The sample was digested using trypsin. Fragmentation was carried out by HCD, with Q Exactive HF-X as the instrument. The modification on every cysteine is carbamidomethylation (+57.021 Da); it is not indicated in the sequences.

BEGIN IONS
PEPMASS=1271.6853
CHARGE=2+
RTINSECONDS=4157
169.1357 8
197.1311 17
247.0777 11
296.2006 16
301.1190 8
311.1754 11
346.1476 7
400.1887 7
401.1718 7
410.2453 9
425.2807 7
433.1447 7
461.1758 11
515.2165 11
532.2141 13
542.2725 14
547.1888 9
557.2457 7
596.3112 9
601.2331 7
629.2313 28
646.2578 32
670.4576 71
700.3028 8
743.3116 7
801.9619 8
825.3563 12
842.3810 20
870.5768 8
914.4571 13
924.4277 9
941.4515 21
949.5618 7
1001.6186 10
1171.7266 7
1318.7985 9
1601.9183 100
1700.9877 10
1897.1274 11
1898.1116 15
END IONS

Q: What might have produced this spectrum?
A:
#1 MDVDANPVVPADFGIMSIPTLLVK, secure

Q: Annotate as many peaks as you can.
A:
169.14	PV-CO internal
197.13	PV internal
247.08	b2
296.20	PVV internal
301.12	DAN internal
311.18	NPV internal
346.15	b3
400.19	VDAN internal
401.17	DVDA internal
410.25	NPVV internal
425.28	IPTL internal
461.18	b4
532.21	b5
629.23	b6-NH3
646.26	b6
670.46	y6
743.31	b7
825.36	b8-NH3
842.38	b8
870.58	y8
924.43	b9-NH3
941.45	b9
1001.62	y9
1171.73	y11
1318.80	y12
1601.92	y15
1700.99	y16

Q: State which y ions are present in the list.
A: y6, y8, y9, y11, y12, y15 and y16.

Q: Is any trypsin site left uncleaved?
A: None were missed.

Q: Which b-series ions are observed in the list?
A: b2, b3, b4, b5, b6, b7, b8 and b9.